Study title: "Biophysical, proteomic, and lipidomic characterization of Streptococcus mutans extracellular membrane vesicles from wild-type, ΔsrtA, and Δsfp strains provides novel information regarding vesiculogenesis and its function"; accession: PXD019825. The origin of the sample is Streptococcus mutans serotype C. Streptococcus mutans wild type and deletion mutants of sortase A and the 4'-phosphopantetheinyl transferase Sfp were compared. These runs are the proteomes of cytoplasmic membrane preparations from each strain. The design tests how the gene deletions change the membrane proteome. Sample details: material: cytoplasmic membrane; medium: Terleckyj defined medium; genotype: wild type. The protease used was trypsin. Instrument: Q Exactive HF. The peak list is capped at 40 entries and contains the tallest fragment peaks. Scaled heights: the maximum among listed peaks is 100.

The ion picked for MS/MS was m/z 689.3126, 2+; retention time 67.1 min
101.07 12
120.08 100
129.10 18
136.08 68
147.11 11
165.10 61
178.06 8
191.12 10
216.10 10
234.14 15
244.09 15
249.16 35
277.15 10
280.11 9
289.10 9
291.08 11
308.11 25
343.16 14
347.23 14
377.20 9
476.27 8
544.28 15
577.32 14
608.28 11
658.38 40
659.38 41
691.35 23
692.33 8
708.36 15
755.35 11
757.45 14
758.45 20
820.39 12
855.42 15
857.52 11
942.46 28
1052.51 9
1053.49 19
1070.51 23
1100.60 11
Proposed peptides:
- FC(cam)QSFMTELSK - 99%
Share of listed intensity explained: 41% | From protein: Glutamate dehydrogenase (gdhA, A0AAX1K488) | Location: 147-157 | Protein's organism: Streptococcus mutans
Ion assignments: 101.07 (imm. Q); 120.08 (imm. F); 129.10 (y(1)-H2O+); 147.11 (y(1)+); 234.14 (y(2)+); 280.11 (a(2)+); 308.11 (b(2)+); 347.23 (y(3)+); 476.27 (y(4)+); 577.32 (y(5)+); 708.36 (y(6)+); 855.42 (y(7)+); 942.46 (y(8)+); 1052.51 (y(9)-H2O+); 1053.49 (y(9)-NH3+); 1070.51 (y(9)+)